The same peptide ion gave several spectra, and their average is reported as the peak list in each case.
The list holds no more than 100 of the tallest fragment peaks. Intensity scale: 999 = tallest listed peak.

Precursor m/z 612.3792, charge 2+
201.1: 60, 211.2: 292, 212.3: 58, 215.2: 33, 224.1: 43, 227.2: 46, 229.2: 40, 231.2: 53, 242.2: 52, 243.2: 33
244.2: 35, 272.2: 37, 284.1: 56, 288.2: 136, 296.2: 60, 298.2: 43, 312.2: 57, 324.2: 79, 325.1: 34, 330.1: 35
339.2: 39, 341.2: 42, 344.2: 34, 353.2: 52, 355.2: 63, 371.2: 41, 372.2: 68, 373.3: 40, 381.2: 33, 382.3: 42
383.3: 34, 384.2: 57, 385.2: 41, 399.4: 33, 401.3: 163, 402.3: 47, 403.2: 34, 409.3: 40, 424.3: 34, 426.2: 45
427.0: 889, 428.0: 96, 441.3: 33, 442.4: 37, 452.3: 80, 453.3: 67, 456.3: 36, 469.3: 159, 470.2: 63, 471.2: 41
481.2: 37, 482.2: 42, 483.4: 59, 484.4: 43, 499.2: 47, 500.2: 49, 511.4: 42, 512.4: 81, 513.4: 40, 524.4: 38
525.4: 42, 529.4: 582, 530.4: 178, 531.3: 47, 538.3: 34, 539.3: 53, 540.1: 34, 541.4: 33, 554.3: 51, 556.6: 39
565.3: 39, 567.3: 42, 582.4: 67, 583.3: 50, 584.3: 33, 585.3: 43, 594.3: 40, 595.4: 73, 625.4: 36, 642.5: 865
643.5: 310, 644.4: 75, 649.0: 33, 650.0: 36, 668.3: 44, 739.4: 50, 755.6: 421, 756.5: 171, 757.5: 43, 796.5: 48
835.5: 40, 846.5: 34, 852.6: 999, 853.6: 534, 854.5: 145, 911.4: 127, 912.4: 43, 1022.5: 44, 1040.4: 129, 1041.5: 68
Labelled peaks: a2 = 231.2, b2-NH3 = 242.2, y2 = 288.2, b3-NH3 = 355.2, b3 = 372.2, y3 = 401.3, y3 iso1 = 402.3, y7²⁺ = 427.0, a4 = 441.3, b4-NH3 = 452.3, b4 = 469.3, b4 iso1 = 470.2, y4-H2O = 511.4, y4-NH3 = 512.4, y4 = 529.4, y4 iso1 = 530.4, b5-NH3 = 565.3, b5 = 582.4, y5 = 642.5, y5 iso1 = 643.5, y6 = 755.6, y6 iso1 = 756.5, y7 = 852.6, y7 iso1 = 853.6
Plausible peptides:
* Q(-17.03)FLPLIQLLR (confidence 99%)
Elemental formula: C60H98N14O13
Bond coverage: 6 of 9
Protein match: Exopolyphosphatase (ppx, P0AFL6)
Order not fixed by the main ion series: Q1-L3, L9-R10

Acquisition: Source organism: Escherichia coli. The fragments were produced by HCD. Expect fragment mass errors of up to 0.5 m/z.